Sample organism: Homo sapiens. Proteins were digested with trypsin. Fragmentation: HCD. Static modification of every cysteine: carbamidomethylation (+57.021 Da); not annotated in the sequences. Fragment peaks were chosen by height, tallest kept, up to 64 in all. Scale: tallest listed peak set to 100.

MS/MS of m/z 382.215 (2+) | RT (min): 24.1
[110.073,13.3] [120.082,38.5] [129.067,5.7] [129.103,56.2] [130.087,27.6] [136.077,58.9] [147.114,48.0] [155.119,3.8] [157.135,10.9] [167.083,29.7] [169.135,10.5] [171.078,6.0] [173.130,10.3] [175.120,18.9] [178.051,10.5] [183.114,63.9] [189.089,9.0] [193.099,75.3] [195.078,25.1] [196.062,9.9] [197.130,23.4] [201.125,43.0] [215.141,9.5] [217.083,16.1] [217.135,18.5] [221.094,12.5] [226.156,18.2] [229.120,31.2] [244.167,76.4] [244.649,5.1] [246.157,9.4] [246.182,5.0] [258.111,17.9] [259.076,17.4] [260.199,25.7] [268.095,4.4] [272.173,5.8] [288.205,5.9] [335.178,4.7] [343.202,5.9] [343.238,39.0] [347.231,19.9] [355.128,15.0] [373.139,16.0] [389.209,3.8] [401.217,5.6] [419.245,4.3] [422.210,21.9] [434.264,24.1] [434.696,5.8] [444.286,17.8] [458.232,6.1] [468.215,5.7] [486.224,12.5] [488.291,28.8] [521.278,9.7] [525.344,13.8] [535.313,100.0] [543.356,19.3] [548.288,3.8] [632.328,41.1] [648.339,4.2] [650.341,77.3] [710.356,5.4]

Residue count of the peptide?
Peptide length = 7 residues.

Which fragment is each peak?
535.31  y5
650.34  y6
129.10  y1-H2O
147.11  y1
201.13  a2
632.33  y6-H2O
229.12  b2
130.09  y1-NH3
260.20  y2
434.26  y4
347.23  y3
486.22  b5-H2O
389.21  TSSL internal

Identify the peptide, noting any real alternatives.
LDTSSLK
ID confidence: 99%

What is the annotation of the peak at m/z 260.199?
Ion y2 is the peak at m/z 260.199: the last 2 residues (LK), charge 1+.

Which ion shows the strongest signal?
m/z 535.313 is assigned as y5, that is, the last 5 residues (TSSLK), charge 1+.

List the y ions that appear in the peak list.
y1, y2, y3, y4, y5 and y6.